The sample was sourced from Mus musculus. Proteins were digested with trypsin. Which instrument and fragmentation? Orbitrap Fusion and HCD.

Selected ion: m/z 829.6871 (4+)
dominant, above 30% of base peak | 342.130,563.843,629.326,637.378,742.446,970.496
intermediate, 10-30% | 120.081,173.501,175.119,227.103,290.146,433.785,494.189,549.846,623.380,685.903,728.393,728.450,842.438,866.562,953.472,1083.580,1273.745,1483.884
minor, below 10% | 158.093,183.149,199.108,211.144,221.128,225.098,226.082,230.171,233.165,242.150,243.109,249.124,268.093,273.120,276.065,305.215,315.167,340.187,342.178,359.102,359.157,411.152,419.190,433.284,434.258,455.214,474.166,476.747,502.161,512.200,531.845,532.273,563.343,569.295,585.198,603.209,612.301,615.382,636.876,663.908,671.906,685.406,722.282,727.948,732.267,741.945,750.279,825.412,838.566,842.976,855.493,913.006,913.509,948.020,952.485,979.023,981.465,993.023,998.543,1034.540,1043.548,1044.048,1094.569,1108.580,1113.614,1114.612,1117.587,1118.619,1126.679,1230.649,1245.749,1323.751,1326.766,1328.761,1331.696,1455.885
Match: (+304.21)-EK(+304.21)PYFPIPEDC(+57.02)TFIQNVPLEDR 99%
Modified residues: a TMTpro tag on the N-terminus, a TMTpro tag on K2 and carbamidomethylation on C11
Precursor mass error: +1.5 ppm
Precursor neutral mass: 3314.719 Da
Ions assigned: 742.446: b7(2+); 637.378: b5(2+); 629.326: y5; 970.496: y8; 342.130: internal PED; 563.843: b4(2+); 120.081: immonium F; 842.438: y7; 175.119: y1; 685.903: b6(2+); 1083.580: y9; 433.785: b2(2+); 953.472: y8-NH3; 290.146: y2; 728.393: y6; 227.103: internal PE; 1273.745: b5; 1483.884: b7; 866.562: b2; 913.509: b10(2+) M+1; 183.149: internal PI-CO; 612.301: y5-NH3; 1230.649: y10; 1034.540: b12-H2O(2+); 502.161: internal PEDC(+57.02); 243.109: internal QN; 1044.048: b12(2+) M+1; 913.006: b10(2+); 855.493: b9(2+); 1126.679: b4; 211.144: internal PI; 199.108: internal PE-CO; 434.258: b1; 242.150: internal IQ; 315.167: y5(2+); 476.747: y8-H2O(2+); 603.209: internal PEDC(+57.02)T; 340.187: internal IPE; 342.178: internal QNV; 952.485: y8-H2O; 825.412: y7-NH3; 419.190: y3; 750.279: internal PEDC(+57.02)TF; 532.273: y4; 455.214: internal IPED; 1245.749: a5; 305.215: whole tag; 993.023: b11(2+); 1043.548: b12(2+); 249.124: internal TF; 1331.696: y11; 273.120: y2-NH3; 1455.885: a7; 221.128: internal TF-CO; 158.093: y1-NH3; 276.065: internal DC(+57.02); 838.566: a2